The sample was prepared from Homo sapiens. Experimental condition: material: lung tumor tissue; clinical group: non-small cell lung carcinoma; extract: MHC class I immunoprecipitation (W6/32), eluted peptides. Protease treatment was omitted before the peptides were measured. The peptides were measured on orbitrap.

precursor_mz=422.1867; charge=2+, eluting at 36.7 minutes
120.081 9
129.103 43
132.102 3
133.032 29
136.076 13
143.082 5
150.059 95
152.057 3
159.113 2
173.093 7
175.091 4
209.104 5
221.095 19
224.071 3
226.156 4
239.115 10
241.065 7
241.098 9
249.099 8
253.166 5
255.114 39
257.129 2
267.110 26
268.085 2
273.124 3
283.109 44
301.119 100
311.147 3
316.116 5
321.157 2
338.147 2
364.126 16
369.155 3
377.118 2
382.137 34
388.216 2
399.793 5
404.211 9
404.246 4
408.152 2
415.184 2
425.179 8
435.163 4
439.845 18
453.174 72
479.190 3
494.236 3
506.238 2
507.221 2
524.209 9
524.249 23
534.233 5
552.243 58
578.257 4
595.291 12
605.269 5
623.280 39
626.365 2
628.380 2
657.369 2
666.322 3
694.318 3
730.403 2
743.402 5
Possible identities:
* HEDAVAAM (prob. 0.99)
Mods: none
Chemical formula: C34H54N10O13S
Error: -0.5 ppm
Cleavages seen: 6 of 7
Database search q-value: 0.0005
Neutral mass: 842.359 Da
Order not fixed by the main ion series: H1-E2
Peaks accounted for: 150.059 = y1; 221.095 = y2; 267.110 = b2; 382.137 = b3; 453.174 = b4; 552.243 = b5; 623.280 = b6; 694.318 = b7; 249.099 = b2-H2O; 364.126 = b3-H2O; 435.163 = b4-H2O; 534.233 = b5-H2O; 605.269 = b6-H2O; 239.115 = a2; 425.179 = a4; 524.249 = a5; 666.322 = a7; 143.082 = int(AA); 316.116 = int(EDA); 415.184 = int(EDAV)